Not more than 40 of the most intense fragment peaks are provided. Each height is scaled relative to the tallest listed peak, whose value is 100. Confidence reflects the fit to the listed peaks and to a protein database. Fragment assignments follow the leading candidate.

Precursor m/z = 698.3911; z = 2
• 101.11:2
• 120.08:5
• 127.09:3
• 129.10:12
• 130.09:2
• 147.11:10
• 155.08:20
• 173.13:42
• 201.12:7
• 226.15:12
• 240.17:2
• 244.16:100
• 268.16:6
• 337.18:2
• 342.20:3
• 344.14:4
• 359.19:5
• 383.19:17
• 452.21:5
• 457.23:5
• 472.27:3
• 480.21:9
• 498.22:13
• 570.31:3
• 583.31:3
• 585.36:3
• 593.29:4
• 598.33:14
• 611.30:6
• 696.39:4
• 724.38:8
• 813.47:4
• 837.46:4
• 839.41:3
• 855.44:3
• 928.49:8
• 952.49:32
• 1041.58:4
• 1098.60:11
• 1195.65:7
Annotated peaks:
147.11	y1
244.16	y2
359.19	y3
472.27	y4
585.36	y5
813.47	y7
928.49	y8
1041.58	y9
1098.60	y10
1195.65	y11
598.33	y11(2+)
201.12	b2
583.31	b6
129.10	y1-H2O
130.09	y1-NH3
226.15	y2-H2O
337.18	b4-H2O
173.13	a2
127.09	int(PG-CO)
155.08	int(PG)
268.16	int(LPG)
342.20	int(DLL)
344.14	int(LDD)
383.19	int(PGLD)
457.23	int(LDDL)
498.22	int(PGLDD)
611.30	int(PGLDDL)
101.11	immonium K
Putative peptide: SLPGLDDLLLDPK
Confidence: 99%
Alternatives: none
Mods: none
Mass error: +1.4 ppm
Bonds covered: 10 of 12
Protein match: phosphoenolpyruvate carboxykinase (ATP) (ptpepck, F1SXA3)
Precursor neutral mass: 1394.768 Da

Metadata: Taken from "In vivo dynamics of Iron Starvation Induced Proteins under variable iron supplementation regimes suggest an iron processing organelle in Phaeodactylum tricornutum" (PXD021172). Sampled organism(s): Phaeodactylum tricornutum. Recorded for this sample: material: cells. Protein digestion was performed with trypsin. Instrument for these spectra: Q Exactive Plus.